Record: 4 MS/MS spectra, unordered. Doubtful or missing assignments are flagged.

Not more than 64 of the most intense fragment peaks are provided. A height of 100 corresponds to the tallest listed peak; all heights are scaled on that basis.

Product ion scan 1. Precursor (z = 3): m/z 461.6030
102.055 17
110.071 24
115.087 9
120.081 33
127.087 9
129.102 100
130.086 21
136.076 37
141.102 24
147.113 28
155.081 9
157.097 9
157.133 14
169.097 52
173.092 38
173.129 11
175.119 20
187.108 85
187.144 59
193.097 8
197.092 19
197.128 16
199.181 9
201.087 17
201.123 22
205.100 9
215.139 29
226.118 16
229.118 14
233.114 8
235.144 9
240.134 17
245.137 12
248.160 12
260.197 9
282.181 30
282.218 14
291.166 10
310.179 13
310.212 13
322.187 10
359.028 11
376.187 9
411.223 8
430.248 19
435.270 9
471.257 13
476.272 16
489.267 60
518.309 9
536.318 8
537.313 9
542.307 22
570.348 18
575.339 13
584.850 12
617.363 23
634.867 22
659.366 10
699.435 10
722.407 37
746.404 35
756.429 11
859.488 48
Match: D(-18.01)VLTIIEKPTGSK, probability 85% / something unlisted, probability 15%
Elemental formula: C62H107N15O20
Annotation: 129.102: y1-H2O, 489.267: y5, 169.097: a2, 859.488: y8, 746.404: y7, 282.181: a3, 147.113: y1, 617.363: y6, 130.086: y1-NH3, 430.248: y8^2+, 197.092: b2, 102.055: Imm-E, 310.179: b3, 471.257: y5-H2O, 245.137: y5^2+, 584.850: y11-H2O^2+, 291.166: y3, 537.313: y10^2+, 411.223: b4

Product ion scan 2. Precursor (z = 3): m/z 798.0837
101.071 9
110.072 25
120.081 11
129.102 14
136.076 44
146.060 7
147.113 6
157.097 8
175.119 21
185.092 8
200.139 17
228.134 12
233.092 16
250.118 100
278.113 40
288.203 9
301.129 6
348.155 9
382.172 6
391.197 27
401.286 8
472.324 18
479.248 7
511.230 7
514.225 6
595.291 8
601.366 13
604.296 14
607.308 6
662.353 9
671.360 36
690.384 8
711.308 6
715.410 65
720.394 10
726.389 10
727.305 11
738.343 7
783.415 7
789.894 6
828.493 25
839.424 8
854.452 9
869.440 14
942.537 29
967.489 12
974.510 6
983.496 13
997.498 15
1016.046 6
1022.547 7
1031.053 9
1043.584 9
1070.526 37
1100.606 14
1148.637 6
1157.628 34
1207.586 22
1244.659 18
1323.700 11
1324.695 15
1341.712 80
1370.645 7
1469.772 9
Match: NYIEK(+162.05)IQPSGGTNINEALLR, probability 90%
Elemental formula: C103H170N28O37
Annotation: 250.118: a2, 1341.712: y13, 715.410: y6, 136.076: Imm-Y, 278.113: b2, 671.360: y13^2+, 1157.628: y11, 942.537: y8, 391.197: b3, 828.493: y7, 175.119: y1, 1244.659: y12, 472.324: y4, 200.139: NI-CO internal, 1324.695: y13-NH3, 1100.606: y10, 601.366: y5, 228.134: NI internal, 1323.700: y13-H2O, 726.389: y14-H2O^2+, 1043.584: y9, 662.353: y13-H2O^2+, 288.203: y2, 1469.772: y14, 101.071: Imm-Q, 401.286: y3, 839.424: b14^2+, 185.092: PS internal, 157.097: PS-CO internal, 783.415: y15-NH3^2+, 514.225: PSGGTN internal

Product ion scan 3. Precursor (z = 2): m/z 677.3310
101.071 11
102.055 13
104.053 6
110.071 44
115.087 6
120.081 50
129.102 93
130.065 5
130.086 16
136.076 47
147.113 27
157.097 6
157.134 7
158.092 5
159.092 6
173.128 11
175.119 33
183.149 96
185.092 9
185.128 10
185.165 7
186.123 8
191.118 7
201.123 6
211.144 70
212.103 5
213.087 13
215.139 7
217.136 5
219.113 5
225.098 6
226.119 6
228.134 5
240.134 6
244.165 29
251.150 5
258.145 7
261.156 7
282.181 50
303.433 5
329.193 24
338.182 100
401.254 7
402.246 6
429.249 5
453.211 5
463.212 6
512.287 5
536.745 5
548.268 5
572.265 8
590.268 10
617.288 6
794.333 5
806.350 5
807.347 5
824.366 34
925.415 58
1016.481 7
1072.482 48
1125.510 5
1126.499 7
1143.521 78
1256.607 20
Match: PLAFTFSHDYR, probability 99%
Elemental formula: C64H88N16O17
Annotation: 338.182: y2, 183.149: a2, 1143.521: y9, 211.144: b2, 925.415: y7, 282.181: b3, 120.081: Imm-F, 1072.482: y8, 136.076: Imm-Y, 110.071: Imm-H, 824.366: y6, 175.119: y1, 1256.607: y10, 185.128: LA internal, 590.268: y4, 572.265: y9^2+, 191.118: AF-CO internal, 157.134: LA-CO internal, 401.254: a4, 1016.481: b9, 1126.499: y9-NH3, 463.212: y7^2+, 225.098: SH internal, 807.347: y6-NH3, 219.113: AF internal, 536.745: y8^2+, 158.092: y1-NH3, 429.249: b4, 512.287: b5-H2O, 806.350: y6-H2O, 1125.510: y9-H2O, 453.211: y3

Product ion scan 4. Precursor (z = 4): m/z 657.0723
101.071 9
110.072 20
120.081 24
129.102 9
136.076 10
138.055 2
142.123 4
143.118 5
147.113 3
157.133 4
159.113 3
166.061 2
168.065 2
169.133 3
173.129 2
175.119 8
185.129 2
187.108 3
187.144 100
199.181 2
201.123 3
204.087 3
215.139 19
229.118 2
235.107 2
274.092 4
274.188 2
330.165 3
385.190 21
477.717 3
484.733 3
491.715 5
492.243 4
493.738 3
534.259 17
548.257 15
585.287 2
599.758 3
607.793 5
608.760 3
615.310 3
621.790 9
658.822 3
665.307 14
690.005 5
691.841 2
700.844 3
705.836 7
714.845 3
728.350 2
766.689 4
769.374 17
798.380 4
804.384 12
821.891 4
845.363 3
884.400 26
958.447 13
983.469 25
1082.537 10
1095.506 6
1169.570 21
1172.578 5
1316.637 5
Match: TILDDLRTEDHFSVVDFNHN(-17.03)VR, probability 35% / TILDDLRTEDHFSVVDFN(-17.03)HNVR, probability 35% / something unlisted, probability 30%
The fragments leave the site open.
Annotation for the leading candidate: 187.144: a2, 884.400: y7, 983.469: y8, 120.081: Imm-F, 1169.570: y10, 385.190: y6^2+, 110.072: Imm-H, 215.139: b2, 769.374: y6, 804.384: y20^3+, 1082.537: y9, 175.119: y1, 1316.637: y11, 690.005: y17^3+, 1172.578: b10, 766.689: y19^3+, 492.243: y8^2+, 159.113: SV-CO internal, 201.123: LD-CO internal, 187.108: SV internal, 658.822: y11^2+, 728.350: y18^3+, 235.107: FS internal, 229.118: LD internal, 274.188: y2, 585.287: y10^2+

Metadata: Digestion protease: trypsin. Instrument of acquisition: Q Exactive HF-X.